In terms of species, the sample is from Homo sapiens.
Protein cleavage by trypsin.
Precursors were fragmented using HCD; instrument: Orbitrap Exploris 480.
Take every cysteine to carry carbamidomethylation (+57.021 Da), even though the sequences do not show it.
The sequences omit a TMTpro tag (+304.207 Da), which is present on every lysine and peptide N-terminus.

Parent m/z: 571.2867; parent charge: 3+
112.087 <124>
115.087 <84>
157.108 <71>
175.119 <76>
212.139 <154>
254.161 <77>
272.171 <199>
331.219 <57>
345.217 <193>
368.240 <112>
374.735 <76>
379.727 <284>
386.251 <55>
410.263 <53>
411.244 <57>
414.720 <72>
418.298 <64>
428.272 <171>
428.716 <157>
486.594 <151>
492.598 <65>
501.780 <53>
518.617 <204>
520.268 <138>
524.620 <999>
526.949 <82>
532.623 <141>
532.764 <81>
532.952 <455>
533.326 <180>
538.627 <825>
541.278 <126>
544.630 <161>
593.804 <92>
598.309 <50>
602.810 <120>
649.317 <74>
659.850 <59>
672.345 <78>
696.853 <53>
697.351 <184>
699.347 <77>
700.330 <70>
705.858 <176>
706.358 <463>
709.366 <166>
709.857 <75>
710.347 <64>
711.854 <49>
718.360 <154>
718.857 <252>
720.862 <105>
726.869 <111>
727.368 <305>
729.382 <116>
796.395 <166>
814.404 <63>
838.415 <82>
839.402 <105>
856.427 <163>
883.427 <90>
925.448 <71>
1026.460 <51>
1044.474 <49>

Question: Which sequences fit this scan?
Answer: LDRS(ph)PESDRPR
Estimated confidence: near certain

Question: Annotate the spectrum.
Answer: 175.119 y1 | 272.171 y2 | 428.272 y3 | 418.298 b1 | 533.326 b2 | 345.217 b3++ | 856.427 b4 | 428.716 b4++ | 157.108 y1-H2O | 254.161 y2-H2O | 410.263 y3-H2O | 411.244 y3-NH3 | 925.448 y8-H3PO4 | 541.278 y9-H3PO4++ | 838.415 b4-H2O | 839.402 b4-NH3 | 379.727 b4-H3PO4++ | 593.804 b8-H3PO4++ | 538.627 prec-H3PO4+++ | 112.087 imm R-NH3

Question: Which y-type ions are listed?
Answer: y1, y2 and y3.

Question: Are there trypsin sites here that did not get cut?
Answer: The chain stayed uncut after R3, which makes 1.

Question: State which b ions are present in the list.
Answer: b1, b2, b3 and b4.